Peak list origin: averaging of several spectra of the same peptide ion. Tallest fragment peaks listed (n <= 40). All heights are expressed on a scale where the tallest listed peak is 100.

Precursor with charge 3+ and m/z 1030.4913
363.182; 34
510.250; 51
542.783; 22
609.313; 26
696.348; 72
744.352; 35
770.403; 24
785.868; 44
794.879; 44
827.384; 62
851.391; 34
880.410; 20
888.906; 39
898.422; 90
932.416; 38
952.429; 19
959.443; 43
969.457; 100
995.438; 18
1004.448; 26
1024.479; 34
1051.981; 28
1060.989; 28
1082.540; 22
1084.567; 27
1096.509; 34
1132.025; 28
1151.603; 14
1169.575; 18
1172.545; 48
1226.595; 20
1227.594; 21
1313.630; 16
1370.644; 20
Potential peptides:
  TVYPHGSTDTLPFATMGSGSLAAMSVFESK, 99%
Modifications: none
Elemental formula: C136H209N33O45S2
Calculated mass: 3088.4522 Da
Matched intensity: 93%
Residues whose order the peaks leave open: T1-L11, P12-A14, E28-K30
Matched peaks:
363.18  y3
510.25  y4
609.31  y5
696.35  y6
744.35  b14²⁺
785.87  b15-H2O²⁺
794.88  b15²⁺
827.38  y7
851.39  b16-H2O²⁺
880.41  y8-H2O
888.91  b17²⁺
898.42  y8
932.42  b18²⁺
952.43  y9-NH3
959.44  y19²⁺
969.46  y9
995.44  b20-H2O²⁺
1004.45  b20²⁺
1024.48  precursor-H2O³⁺
1051.98  b21-H2O²⁺
1060.99  b21²⁺
1082.54  y10
1096.51  b22²⁺
1132.03  b23²⁺
1169.58  y11
1172.55  b11
1226.60  y12
1227.59  y12+i
1313.63  y13
1370.64  y14

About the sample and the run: The biological source of the sample is Zea mays. Fragmentation was done with CID.